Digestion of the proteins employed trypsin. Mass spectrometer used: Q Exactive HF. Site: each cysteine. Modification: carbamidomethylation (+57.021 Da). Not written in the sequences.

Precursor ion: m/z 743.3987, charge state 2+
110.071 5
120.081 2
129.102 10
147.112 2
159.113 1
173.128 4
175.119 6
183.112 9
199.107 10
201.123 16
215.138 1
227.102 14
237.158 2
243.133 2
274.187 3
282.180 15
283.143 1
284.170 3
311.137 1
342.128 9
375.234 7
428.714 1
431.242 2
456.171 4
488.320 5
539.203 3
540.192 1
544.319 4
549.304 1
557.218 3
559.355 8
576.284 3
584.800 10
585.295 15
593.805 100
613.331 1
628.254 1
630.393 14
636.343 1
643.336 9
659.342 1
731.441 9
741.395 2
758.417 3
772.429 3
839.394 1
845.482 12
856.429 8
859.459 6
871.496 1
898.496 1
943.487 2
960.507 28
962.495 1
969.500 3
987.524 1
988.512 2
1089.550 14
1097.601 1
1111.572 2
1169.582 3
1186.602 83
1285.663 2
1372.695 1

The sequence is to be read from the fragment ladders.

Since the precursor at m/z 743.3987 has charge 2+, its neutral mass is 1484.783 Da.

y ions in order from the C-terminus, measured from water plus a proton (19.018):
y1 175.119: +156.101 = R
y2 274.187: +99.068 = V
y3 375.234: +101.047 = T
y4 488.320: +113.086 = L/I
y5 559.355: +71.035 = A
y6 630.393: +71.038 = A
y7 731.441: +101.048 = T
y8 845.482: +114.041 = N
y9 960.507: +115.025 = D
y10 1089.550: +129.043 = E
y11 1186.602: +97.052 = P
y12 1285.663: +99.061 = V
y13 1372.695: +87.032 = S
Beyond the last y ion, up to the whole peptide (MH+): 113.10 = L/I

The b-ion series, read from the N-terminus, with a start of 1.007 (one proton):
b2 201.123: +200.116 = perhaps L/I + S, or T + V (order unknown)
b ion 1111.572: +910.449 = an unresolved gap
Remaining mass between the last b ion and MH+ - H2O: 356.21 = an unresolved gap

Assigned peptide ISVPEDNTAALTVR, theoretical mass 1484.783 Da. The ladders do not distinguish L from I.

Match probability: 0.99
Fragment ions: 175.12 -> y1, 274.19 -> y2, 375.23 -> y3, 488.32 -> y4, 559.36 -> y5, 630.39 -> y6, 731.44 -> y7, 845.48 -> y8, 960.51 -> y9, 1089.55 -> y10, 1186.60 -> y11, 593.81 -> y11^2, 1285.66 -> y12, 643.34 -> y12^2, 1372.70 -> y13, 201.12 -> b2, 1111.57 -> b11, 943.49 -> y9-17, 1169.58 -> y11-17, 584.80 -> y11-18^2, 585.30 -> y11-17^2, 183.11 -> b2-18, 282.18 -> b3-18, 173.13 -> a2, 199.11 -> int(PE-28), 215.14 -> int(LT), 227.10 -> int(PE), 342.13 -> int(PED), 456.17 -> int(PEDN), 557.22 -> int(PEDNT), 628.25 -> int(PEDNTA)